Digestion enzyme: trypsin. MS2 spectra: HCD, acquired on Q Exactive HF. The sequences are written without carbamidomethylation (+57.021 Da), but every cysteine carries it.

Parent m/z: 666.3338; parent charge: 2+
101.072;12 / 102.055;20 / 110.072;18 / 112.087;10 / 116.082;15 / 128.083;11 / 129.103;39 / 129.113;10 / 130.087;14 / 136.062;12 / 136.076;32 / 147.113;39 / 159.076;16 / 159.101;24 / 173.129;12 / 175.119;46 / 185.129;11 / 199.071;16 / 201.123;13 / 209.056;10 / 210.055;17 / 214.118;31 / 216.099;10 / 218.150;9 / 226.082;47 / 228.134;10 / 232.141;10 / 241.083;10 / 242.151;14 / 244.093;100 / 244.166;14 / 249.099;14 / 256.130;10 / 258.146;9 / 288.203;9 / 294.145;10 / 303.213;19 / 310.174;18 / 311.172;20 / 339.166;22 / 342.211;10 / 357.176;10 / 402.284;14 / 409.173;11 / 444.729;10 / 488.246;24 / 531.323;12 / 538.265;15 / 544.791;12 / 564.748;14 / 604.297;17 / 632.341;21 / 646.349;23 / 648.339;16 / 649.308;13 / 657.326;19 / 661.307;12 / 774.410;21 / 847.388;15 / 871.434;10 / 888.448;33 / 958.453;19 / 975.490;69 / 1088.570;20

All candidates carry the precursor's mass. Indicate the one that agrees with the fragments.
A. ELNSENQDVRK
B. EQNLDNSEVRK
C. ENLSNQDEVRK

C. b and y ions with a match: 8 for A, 4 for B and 14 for C.

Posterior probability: 99%
Explained peaks: 147.11 is y(1); 303.21 is y(2); 402.28 is y(3); 531.32 is y(4); 646.35 is y(5); 774.41 is y(6); 888.45 is y(7); 444.73 is y(7)++; 975.49 is y(8); 488.25 is y(8)++; 1088.57 is y(9); 544.79 is y(9)++; 244.09 is b(2); 357.18 is b(3); 129.10 is y(1)-H2O; 130.09 is y(1)-NH3; 871.43 is y(7)-NH3; 958.45 is y(8)-NH3; 226.08 is b(2)-H2O; 339.17 is b(3)-H2O; 102.06 is a(1); 216.10 is a(2); 657.33 is parent-H2O++; 173.13 is internal-LS-CO; 201.12 is internal-LS; 228.13 is internal-NL; 101.07 is Q immonium; 112.09 is R-NH3 immonium; 129.11 is R immonium